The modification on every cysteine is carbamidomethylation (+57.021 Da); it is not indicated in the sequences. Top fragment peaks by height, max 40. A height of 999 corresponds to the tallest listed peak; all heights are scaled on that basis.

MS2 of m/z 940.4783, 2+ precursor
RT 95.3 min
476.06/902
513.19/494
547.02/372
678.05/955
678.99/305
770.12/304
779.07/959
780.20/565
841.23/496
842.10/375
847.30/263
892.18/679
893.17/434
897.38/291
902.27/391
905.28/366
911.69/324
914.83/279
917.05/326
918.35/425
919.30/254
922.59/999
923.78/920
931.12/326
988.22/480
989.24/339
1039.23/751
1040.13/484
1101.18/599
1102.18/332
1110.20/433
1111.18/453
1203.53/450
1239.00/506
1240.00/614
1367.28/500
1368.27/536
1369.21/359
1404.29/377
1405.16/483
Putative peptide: DAINVEQAFLTMASEIK (very strong, 99%)
Error: +1.2 ppm
Bond coverage: 9 of 16
Measured neutral mass: 1878.942 Da
Matched peaks:
476.06/902 (y4)
513.19/494 (b5)
547.02/372 (y5)
678.05/955 (y6)
678.99/305 (y6 iso1)
770.12/304 (b7)
779.07/959 (y7)
780.20/565 (y7 iso1)
841.23/496 (b8)
842.10/375 (?)
847.30/263 (y15++)
892.18/679 (y8)
893.17/434 (y8 iso1)
897.38/291 (?)
902.27/391 (?)
905.28/366 (?)
911.69/324 (?)
914.83/279 (?)
917.05/326 (?)
918.35/425 (?)
919.30/254 (?)
922.59/999 (?)
923.78/920 (?)
931.12/326 (p-H2O++)
988.22/480 (b9)
989.24/339 (b9 iso1)
1039.23/751 (y9)
1040.13/484 (y9 iso1)
1101.18/599 (b10)
1102.18/332 (b10 iso1)
1110.20/433 (y10)
1111.18/453 (?)
1203.53/450 (?)
1239.00/506 (?)
1240.00/614 (?)
1367.28/500 (y12)
1368.27/536 (y12 iso1)
1369.21/359 (?)
1404.29/377 (b13)
1405.16/483 (?)

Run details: Untargeted LC-MS runs of samples labelled Opuntia (prickly pear cactus), in two groups coded E and EndoR that were acquired on different occasions. The peptides come from proteins digested with trypsin. Tandem mass spectra were obtained by CID. Fragment tolerance: 0.5 m/z.